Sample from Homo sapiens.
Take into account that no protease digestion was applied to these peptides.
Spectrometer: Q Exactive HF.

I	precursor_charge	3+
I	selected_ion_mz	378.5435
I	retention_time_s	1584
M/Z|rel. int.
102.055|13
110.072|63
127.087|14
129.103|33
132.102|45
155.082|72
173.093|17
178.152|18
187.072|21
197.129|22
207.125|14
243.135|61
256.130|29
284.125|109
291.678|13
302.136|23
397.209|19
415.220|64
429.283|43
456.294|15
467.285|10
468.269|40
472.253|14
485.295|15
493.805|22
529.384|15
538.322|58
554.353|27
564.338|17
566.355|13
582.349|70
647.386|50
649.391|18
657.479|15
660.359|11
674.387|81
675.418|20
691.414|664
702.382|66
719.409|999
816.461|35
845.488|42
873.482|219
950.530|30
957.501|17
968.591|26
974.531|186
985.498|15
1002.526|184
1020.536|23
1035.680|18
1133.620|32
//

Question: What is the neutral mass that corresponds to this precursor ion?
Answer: Using (m/z − 1.00728) × 3, the mass is 1132.609 Da.

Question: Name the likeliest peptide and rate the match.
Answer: RRATPHPGEL
Certainty: 99%
Runners-up: none

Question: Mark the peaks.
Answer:
- imm(E), 102.06
- imm(H), 110.07
- internal PG-CO, 127.09
- y1, 132.10
- internal PG, 155.08
- internal AT, 173.09
- internal GE, 187.07
- y2-H2O, 243.14
- internal PGE, 284.13
- b5^2+, 291.68
- y4-H2O, 397.21
- y4, 415.22
- b4-H2O, 467.29
- b4-NH3, 468.27
- b4, 485.30
- a5, 554.35
- b5-H2O, 564.34
- b5, 582.35
- a6, 691.41
- b6-NH3, 702.38
- b6, 719.41
- b7, 816.46
- a8, 845.49
- b8, 873.48
- a9, 974.53
- b9-NH3, 985.50
- b9, 1002.53
- parent, 1133.62

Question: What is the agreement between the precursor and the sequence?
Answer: Computed m/z 378.5440, giving -1.3 ppm error.

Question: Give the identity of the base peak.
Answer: The ion b6 accounts for m/z 719.409: the first 6 residues (RRATPH), charge 1+.

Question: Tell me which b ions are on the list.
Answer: b4, b5, b6, b7, b8 and b9.

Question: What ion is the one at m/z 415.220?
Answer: You are looking at y4 at m/z 415.220, which corresponds to the last 4 residues (PGEL), charge 1+.